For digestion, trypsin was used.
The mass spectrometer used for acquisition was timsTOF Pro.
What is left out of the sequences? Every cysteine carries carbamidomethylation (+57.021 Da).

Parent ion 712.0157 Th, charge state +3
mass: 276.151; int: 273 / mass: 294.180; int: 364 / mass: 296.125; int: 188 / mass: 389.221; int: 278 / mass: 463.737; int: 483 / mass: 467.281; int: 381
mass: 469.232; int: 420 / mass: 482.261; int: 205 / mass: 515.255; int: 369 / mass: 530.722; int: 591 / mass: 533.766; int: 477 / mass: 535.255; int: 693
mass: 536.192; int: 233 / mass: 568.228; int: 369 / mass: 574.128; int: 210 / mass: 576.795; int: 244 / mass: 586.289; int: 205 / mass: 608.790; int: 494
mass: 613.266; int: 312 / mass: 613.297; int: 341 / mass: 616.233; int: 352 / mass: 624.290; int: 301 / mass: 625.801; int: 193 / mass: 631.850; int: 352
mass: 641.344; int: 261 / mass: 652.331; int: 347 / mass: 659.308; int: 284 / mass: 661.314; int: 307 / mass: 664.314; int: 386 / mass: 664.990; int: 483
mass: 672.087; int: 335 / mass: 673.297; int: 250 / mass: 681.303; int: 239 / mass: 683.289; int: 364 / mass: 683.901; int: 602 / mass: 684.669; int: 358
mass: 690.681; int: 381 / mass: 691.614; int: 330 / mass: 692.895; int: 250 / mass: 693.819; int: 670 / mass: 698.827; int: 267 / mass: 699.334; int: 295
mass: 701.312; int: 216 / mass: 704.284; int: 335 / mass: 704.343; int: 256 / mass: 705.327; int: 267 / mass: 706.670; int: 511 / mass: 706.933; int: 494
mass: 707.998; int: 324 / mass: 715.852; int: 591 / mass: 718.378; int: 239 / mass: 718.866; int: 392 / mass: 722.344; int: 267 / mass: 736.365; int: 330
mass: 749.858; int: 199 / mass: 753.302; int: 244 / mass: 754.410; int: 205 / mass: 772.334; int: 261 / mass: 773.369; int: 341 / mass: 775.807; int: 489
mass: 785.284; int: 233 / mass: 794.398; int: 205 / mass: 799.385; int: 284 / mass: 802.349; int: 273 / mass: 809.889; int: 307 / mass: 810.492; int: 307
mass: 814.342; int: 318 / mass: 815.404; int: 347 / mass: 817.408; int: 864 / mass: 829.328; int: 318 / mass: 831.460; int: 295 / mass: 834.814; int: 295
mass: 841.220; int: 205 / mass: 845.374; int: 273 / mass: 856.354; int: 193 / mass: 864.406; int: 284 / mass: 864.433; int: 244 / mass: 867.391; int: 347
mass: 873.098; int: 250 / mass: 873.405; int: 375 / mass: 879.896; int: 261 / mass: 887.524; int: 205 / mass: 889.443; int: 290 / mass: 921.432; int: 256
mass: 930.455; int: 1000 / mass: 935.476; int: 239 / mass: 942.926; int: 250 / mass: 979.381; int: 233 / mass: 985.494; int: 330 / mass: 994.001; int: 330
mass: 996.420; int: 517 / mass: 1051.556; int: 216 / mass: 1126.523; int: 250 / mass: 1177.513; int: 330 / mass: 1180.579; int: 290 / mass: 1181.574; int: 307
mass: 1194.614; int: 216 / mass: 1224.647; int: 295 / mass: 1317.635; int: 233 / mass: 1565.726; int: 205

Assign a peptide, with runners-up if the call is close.
M[Oxidation]KLEADLHNMQGLVEDFK, 99%

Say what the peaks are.
294.180 y2
935.476 y8
533.766 y9²⁺
1180.579 y10
1317.635 y11
659.308 y11²⁺
715.852 y12²⁺
773.369 y13²⁺
873.405 y15²⁺
994.001 y17²⁺
389.221 b3
817.408 b7
664.314 b11²⁺
864.406 y15-H2O²⁺
921.432 y16-NH3²⁺
985.494 y17-NH3²⁺
469.232 b8-NH3²⁺
690.681 precursor-CH4SO³⁺
1181.574 y10 isotope

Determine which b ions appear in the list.
b3, b7 and b11.

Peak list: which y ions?
y2, y8, y9, y10, y11, y12, y13, y15 and y17.